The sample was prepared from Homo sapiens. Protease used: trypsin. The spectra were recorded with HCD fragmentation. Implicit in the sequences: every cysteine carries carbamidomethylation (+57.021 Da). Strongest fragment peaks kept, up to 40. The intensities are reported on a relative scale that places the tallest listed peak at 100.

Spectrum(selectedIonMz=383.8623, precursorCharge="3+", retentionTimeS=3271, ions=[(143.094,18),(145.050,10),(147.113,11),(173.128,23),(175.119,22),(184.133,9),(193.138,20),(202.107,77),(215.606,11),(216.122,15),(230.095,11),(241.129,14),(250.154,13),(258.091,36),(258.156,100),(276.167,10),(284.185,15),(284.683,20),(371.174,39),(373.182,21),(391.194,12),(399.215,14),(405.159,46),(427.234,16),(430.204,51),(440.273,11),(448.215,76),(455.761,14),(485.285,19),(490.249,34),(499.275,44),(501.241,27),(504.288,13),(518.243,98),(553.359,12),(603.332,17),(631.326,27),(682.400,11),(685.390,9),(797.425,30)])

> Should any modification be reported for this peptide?
None to report.

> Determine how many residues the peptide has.
The peptide has 10 residues.

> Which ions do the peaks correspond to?
258.16 is y2-H2O, 518.24 is b4, 448.22 is y4, 430.20 is y4-H2O, 405.16 is internal PCF, 371.17 is b3, 258.09 is internal PC, 490.25 is a4, 631.33 is b5, 501.24 is y5-H2O, 175.12 is y1, 373.18 is y3-H2O, 603.33 is a5, 391.19 is y3, 215.61 is y4-H2O++, 230.10 is internal PC-CO, 276.17 is y2

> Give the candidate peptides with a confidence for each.
IPCFLAGDTR [99%]

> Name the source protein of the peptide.
Eosinophil peroxidase (EPX, P11678), residues 368 to 377 (other genes whose proteins hold it: 1).

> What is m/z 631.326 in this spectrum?
The peak at m/z 631.326 belongs to b5, i.e. the first 5 residues (IPCFL), charge 1+.

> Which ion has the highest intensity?
At m/z 258.156 the ion is y2-H2O, which denotes the last 2 residues (TR), charge 1+ after loss of water.